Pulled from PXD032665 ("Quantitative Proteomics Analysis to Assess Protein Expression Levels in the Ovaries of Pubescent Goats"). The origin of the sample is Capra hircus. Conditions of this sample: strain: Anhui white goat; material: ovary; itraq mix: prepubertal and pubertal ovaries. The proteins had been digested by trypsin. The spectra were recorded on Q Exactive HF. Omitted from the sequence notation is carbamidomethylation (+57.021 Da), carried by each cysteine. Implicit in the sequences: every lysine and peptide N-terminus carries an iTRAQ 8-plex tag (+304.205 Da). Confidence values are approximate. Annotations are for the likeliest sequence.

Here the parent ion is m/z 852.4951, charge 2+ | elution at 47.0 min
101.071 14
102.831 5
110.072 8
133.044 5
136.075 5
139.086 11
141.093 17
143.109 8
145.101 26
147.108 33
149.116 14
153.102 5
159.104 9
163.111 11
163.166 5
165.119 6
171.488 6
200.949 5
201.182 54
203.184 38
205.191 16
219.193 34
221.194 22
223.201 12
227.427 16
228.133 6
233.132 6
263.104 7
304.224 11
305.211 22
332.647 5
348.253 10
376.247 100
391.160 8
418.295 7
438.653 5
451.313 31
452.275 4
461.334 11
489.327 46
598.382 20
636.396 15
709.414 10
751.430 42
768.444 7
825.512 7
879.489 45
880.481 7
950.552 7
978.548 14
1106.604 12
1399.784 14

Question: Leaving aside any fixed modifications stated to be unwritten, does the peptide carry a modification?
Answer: No, nothing to report.

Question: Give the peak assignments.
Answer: y1 +K = 451.313, y2 +F = 598.382, y4 +VQ = 825.512, b1 +A = 376.247, b2 +L = 489.327, b3 +F = 636.396, b4 +D = 751.430, b5 +Q = 879.489, b6 +V = 978.548, b7 +Q = 1106.604, y3-NH3 = 709.414, a1 = 348.253, a2 = 461.334, a6 = 950.552, int. QV = 228.133, int. FDQ = 391.160, Q immonium = 101.071, intact tag = 305.211

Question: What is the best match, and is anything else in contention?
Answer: ALFDQVQFK (confident, 99%)

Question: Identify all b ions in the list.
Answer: b1, b2, b3, b4, b5, b6 and b7.

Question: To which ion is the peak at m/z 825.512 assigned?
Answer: Assignment for m/z 825.512: y4, i.e. the last 4 residues (VQFK), charge 1+.

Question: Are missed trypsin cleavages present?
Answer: It has none.